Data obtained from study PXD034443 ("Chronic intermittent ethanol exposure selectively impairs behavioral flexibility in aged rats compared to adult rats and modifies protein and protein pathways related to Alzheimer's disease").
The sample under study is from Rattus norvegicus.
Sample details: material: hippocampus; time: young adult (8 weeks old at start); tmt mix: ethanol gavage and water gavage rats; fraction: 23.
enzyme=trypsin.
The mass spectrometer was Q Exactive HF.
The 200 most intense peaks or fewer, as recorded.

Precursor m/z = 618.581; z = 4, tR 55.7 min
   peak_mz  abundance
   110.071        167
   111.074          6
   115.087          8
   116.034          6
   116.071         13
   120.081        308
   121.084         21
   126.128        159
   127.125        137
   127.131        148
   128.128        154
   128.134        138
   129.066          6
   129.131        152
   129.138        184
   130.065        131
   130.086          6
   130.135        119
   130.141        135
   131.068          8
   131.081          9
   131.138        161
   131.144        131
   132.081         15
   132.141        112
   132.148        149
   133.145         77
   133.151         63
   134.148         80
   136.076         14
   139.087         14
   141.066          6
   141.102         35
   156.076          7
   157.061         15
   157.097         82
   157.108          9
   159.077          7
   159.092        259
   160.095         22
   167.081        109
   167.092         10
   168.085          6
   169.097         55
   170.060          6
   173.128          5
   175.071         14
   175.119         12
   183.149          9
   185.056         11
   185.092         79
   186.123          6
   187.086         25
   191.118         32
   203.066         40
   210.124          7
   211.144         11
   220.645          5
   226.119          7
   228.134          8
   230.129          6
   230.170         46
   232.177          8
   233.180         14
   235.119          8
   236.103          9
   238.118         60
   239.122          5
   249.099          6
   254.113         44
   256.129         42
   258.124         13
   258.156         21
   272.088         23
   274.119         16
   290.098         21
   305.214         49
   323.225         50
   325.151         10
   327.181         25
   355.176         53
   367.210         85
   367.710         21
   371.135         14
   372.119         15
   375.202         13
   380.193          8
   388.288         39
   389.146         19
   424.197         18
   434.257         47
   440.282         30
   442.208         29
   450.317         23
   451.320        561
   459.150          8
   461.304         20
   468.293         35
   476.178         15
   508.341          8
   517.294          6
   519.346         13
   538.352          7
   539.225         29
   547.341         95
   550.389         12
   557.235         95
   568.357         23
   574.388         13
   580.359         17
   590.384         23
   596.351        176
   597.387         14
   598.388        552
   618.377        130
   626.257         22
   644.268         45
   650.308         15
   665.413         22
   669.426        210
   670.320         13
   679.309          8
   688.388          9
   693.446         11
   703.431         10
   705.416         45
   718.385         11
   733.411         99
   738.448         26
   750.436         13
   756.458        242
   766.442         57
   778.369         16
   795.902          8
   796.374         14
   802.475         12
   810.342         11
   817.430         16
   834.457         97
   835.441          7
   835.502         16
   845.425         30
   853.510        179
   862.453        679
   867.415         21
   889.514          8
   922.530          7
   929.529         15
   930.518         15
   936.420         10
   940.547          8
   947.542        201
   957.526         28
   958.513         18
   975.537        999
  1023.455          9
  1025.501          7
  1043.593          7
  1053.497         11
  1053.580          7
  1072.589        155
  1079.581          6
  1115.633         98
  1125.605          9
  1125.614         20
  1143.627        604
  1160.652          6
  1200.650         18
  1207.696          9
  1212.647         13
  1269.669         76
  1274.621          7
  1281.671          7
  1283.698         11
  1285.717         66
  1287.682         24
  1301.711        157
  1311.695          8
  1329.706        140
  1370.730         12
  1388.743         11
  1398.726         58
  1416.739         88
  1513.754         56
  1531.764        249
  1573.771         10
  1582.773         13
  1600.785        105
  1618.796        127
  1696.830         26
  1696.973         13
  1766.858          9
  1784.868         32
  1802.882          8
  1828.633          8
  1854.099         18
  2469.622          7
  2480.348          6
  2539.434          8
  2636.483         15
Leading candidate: RTPLQHELPAWSDSPSAFK[+304.2071]
Reliability: very high
Alternative assignments: nothing close
Chemical formula: C106[13C]7H172N28[15N]2O32
Explained intensity: 84%
Observed mass: 2470.295 Da
Fragment ions:
975.537  b8
862.453  b7
1143.627  b10
451.320  y1
598.388  y2
120.081  imm(F)
159.092  imm(W)
1531.764  b13
756.458  y4
669.426  y3
947.542  a8
129.138  reporter
853.510  y5
596.351  b5
110.071  imm(H)
131.138  reporter
126.128  reporter
1301.711  a11
1072.589  b9
128.128  reporter
129.131  reporter
132.148  reporter
127.131  reporter
1329.706  b11
128.134  reporter
127.125  reporter
130.141  reporter
131.144  reporter
1618.796  b14
130.135  reporter
132.141  reporter
167.081  int(SP-H2O)
1600.785  b14-H2O
733.411  b6
1115.633  a10
834.457  a7
557.235  int(PAWSD)
1416.739  b12
367.210  b6²⁺
157.097  int(SP-CO)
134.148  reporter
185.092  int(SP)
133.145  reporter
133.151  reporter
238.118  int(PSA-H2O)
1398.726  b12-H2O
1513.754  b13-H2O
169.097  int(PA)
355.176  int(PAW)
305.214  cleaved tag
644.268  int(PAWSDS)
705.416  a6
256.129  int(PSA)
203.066  int(SD)
141.102  int(PA-CO)
468.293  b4
1784.868  b16-H2O
845.425  b7-NH3
442.208  int(PAWS)
957.526  b8-H2O
738.448  y4-H2O
272.088  int(SDS-H2O)
568.357  a5
160.095  imm(W) 13C
290.098  int(SDS)
121.084  imm(F) 13C
367.710  b6²⁺ 13C
258.156  b2
1125.614  b10-H2O
389.146  int(WSD)
958.513  b8-NH3
835.502  y5-H2O
274.119  int(WS)
476.178  int(WSDS)
175.071  int(SD-CO)
371.135  int(WSD-H2O)
258.124  int(AW)
1388.743  a12
185.056  int(SD-H2O)
718.385  int(PLQHEL)
211.144  int(PL)
183.149  int(PL-CO)
131.081  int(SA-CO)
380.193  int(HEL)
1802.882  b16
940.547  y6
1311.695  b11-H2O
922.530  y6-H2O
159.077  int(SA)
168.085  int(SP-H2O) 13C
111.074  imm(H) 13C
230.129  int(AW-CO)
141.066  int(SA-H2O)
239.122  int(PSA-H2O) 13C